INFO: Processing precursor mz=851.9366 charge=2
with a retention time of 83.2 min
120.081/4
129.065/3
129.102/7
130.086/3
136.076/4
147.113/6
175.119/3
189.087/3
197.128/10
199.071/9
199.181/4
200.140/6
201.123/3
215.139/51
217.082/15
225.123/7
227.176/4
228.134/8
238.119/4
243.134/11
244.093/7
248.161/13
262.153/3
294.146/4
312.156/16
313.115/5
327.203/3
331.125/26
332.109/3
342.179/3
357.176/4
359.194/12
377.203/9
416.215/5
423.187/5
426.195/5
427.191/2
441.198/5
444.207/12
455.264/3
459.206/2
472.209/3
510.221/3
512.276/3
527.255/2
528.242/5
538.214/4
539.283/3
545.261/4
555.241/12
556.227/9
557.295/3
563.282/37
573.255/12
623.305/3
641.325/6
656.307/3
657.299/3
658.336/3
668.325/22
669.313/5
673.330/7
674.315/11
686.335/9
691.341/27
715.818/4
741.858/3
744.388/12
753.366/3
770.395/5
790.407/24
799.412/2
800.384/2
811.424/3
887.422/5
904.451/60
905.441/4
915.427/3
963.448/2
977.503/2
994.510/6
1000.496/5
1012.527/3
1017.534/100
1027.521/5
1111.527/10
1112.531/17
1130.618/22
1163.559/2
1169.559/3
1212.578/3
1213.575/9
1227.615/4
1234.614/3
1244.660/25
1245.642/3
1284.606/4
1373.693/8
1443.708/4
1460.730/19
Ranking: {"EISENILNVQWETK": "high"}
PTMs: none | Formula: C75H119N19O26 | Monoisotopic mass: 1701.8574 Da | Error: +0.8 ppm | Explained intensity: 77% | Bonds covered: 12 of 13 | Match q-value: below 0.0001 | Source protein: AtTam37 zinc finger domain-containing protein (KIW84_056790, A0A9D4WZA6) | Neutral mass: 1701.859 Da
Fragment ions:
147.113 → y1
248.161 → y2
377.203 → y3
563.282 → y4
691.341 → y5
790.407 → y6
904.451 → y7
1017.534 → y8
1130.618 → y9
1244.660 → y10
1373.693 → y11
1460.730 → y12
243.134 → b2
459.206 → b4
573.255 → b5
686.335 → b6
799.412 → b7
1012.527 → b9
129.102 → y1-18
130.086 → y1-17
359.194 → y3-18
673.330 → y5-18
674.315 → y5-17
887.422 → y7-17
1000.496 → y8-17
557.295 → y9-17^2+
1443.708 → y12-17
225.123 → b2-18
312.156 → b3-18
441.198 → b4-18
555.241 → b5-18
556.227 → b5-17
668.325 → b6-18
669.313 → b6-17
994.510 → b9-18
215.139 → a2
658.336 → a6
189.087 → internal SE-28
199.071 → internal SE-18
199.181 → internal IL-28
200.140 → internal NI-28
201.123 → internal IS
217.082 → internal SE
227.176 → internal IL
228.134 → internal NI
244.093 → internal EN
313.115 → internal SEN-18
327.203 → internal LNV
331.125 → internal SEN
342.179 → internal NVQ
357.176 → internal ENI
444.207 → internal ISEN
455.264 → internal NILN

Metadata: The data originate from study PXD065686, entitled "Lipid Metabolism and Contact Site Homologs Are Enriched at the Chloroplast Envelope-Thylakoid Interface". Sampled organism(s): Lathyrus oleraceus. Conditions of this sample: material: chloroplast membrane fraction; extract: sucrose gradient membrane fraction, in-gel tryptic digest. Digest: trypsin. Tandem mass spectra were obtained on Orbitrap Eclipse.